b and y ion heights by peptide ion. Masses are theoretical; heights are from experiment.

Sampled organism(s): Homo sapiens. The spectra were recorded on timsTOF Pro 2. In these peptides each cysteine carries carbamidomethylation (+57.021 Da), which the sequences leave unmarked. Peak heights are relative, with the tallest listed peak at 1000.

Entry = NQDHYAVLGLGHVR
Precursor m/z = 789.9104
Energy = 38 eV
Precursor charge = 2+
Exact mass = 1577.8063
(243.109,716) <b2>
(358.136,500) <b3>
(411.246,125) <y3>
(468.268,648) <y4>
(495.195,1000) <b4>
(581.352,261) <y5>
(638.373,511) <y6>
(658.258,114) <b5>
(729.295,239) <b6>
(751.457,307) <y7>
(828.363,409) <b7>
(850.526,125) <y8>
(921.563,114) <y9>
(941.448,330) <b8>
(998.469,466) <b9>
(1084.626,295) <y10>
(1111.553,261) <b10>
(1221.685,273) <y11>

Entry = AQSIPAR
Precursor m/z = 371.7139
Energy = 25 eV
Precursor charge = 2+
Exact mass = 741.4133
(200.103,25) <b2>
(246.156,13) <y2>
(287.135,47) <b3>
(343.209,481) <y3>
(456.293,91) <y4>
(543.325,1000) <y5>
(671.383,56) <y6>

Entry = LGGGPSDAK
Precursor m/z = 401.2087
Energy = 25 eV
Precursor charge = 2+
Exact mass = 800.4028
(420.209,333) <y4>
(517.262,428) <y5>
(574.283,286) <y6>
(631.305,595) <y7>
(688.326,1000) <y8>

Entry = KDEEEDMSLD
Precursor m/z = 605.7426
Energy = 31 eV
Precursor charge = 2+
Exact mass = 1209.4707
(247.129,597) <y2>
(334.161,364) <y3>
(373.172,1000) <b3>
(502.214,312) <b4>
(631.257,299) <b5>
(746.284,675) <b6>
(877.324,130) <b7>
(964.356,740) <b8>
(967.356,130) <y8>

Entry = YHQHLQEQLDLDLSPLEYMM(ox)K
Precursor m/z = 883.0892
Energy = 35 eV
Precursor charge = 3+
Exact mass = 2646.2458
(294.148,153) <y2>
(301.130,73) <b2>
(404.198,513) <b6^2>
(425.189,67) <y3>
(429.188,327) <b3>
(464.219,753) <y7^2>
(468.720,273) <b7^2>
(507.735,347) <y8^2>
(532.749,300) <b8^2>
(564.277,353) <y9^2>
(566.247,273) <b4>
(588.252,313) <y4>
(589.291,747) <b9^2>
(621.791,133) <y10^2>
(646.805,327) <b10^2>
(678.333,167) <y11^2>
(679.331,407) <b5>
(703.347,393) <b11^2>
(717.295,147) <y5>
(735.846,160) <y12^2>
(760.860,1000) <b12^2>
(807.390,180) <b6>
(817.402,560) <b13^2>
(830.379,480) <y6>
(856.418,287) <y14^2>
(860.918,307) <b14^2>
(909.444,387) <b15^2>
(920.939,187) <y15^2>
(927.431,353) <y7>
(936.432,147) <b7>
(1014.463,167) <y8>
(1030.508,413) <b17^2>
(1064.491,233) <b8>
(1242.574,140) <y10>
(1242.599,320) <y20^2>

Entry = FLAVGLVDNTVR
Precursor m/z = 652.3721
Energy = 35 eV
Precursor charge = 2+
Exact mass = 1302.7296
(261.160,596) <b2>
(274.187,495) <y2>
(332.197,1000) <b3>
(431.265,232) <b4>
(488.287,727) <b5>
(489.278,505) <y4>
(604.305,232) <y5>
(703.373,576) <y6>
(816.457,364) <y7>
(873.479,808) <y8>
(972.547,434) <y9>
(1043.584,273) <y10>

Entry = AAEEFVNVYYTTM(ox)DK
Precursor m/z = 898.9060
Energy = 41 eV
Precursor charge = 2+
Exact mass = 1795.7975
(401.167,400) <b4>
(548.235,569) <b5>
(611.271,1000) <y5>
(647.304,154) <b6>
(761.346,769) <b7>
(774.334,385) <y6>
(937.397,631) <y7>
(1150.509,431) <y9>

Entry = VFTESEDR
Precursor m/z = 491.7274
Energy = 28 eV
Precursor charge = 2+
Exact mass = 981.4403
(247.144,379) <b2>
(290.146,431) <y2>
(348.192,86) <b3>
(419.188,95) <y3>
(506.221,457) <y4>
(635.263,422) <y5>
(693.309,103) <b6>
(736.311,1000) <y6>
(808.336,259) <b7>
(883.379,319) <y7>

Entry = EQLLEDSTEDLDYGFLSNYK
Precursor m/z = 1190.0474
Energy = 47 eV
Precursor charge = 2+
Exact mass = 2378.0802
(258.108,360) <b2>
(310.176,307) <y2>
(371.193,733) <b3>
(424.219,800) <y3>
(484.277,586) <b4>
(511.251,947) <y4>
(613.319,427) <b5>
(624.335,1000) <y5>
(728.346,507) <b6>
(771.404,293) <y6>
(815.378,427) <b7>
(828.425,867) <y7>
(916.426,280) <b8>
(991.488,333) <y8>
(1045.468,280) <b9>
(1106.515,480) <y9>
(1160.495,133) <b10>
(1219.599,160) <y10>
(1334.626,133) <y11>
(1388.606,280) <b12>

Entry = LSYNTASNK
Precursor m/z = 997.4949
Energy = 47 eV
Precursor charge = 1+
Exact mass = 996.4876
(261.156,815) <y2>
(348.188,981) <y3>
(419.225,1000) <y4>
(478.230,500) <b4>
(520.273,593) <y5>
(579.277,407) <b5>
(634.315,444) <y6>
(650.314,926) <b6>
(797.379,611) <y7>
(851.389,241) <b8>
(884.411,259) <y8>